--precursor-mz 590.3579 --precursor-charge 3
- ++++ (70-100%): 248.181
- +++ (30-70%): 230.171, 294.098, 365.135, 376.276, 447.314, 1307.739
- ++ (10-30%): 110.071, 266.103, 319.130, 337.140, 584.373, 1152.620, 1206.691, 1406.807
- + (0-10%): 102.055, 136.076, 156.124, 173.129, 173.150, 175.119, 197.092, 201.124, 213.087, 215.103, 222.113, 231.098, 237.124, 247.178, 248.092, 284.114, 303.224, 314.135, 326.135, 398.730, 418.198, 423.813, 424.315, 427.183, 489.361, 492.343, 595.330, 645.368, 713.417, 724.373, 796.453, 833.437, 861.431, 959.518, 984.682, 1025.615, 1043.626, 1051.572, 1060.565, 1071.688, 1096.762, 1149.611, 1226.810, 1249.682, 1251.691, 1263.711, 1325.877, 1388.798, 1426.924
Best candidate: [Acetyl]-ATETVELHK[TMT6plex]LK[TMT6plex] - good, 90%
Mods: acetylation on the N-terminus, a TMT 6/10/11-plex tag on K9 and a TMT 6/10/11-plex tag on K11; Precursor mass error: +1.0 ppm; From protein: SAP domain-containing ribonucleoprotein (SARNP, P82979); Residues the ladder does not order: A1-T2, E3-E6
Explained peaks: Imm-E = 102.055 | Imm-H = 110.071 | b2-H2O = 197.092 | b2 = 215.103 | tag ion = 230.171 | b3-H2O = 326.135 | y1 = 376.276 | y3++ = 423.813 | y3++ iso1 = 424.315 | b4-H2O = 427.183 | y2 = 489.361 | y4++ = 492.343 | y5 = 1096.762

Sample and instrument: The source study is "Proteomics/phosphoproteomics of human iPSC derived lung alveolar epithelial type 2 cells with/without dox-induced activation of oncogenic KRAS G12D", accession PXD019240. The material is from Homo sapiens. The sample: strain: iPSC line with NKX2-1 GFP and SFTPC tdTomato reporters; material: iPSC-derived alveolar epithelial type 2 cells; genotype: doxycycline-inducible KRAS G12D in AAVS1; extract: whole proteome; tmt mix: doxycycline vs vehicle. The protein sample was treated with trypsin for digestion. The instrument was Q Exactive HF-X. Peaks come from MaxQuant's processed lists, in which most multiply charged fragments are given as 1+.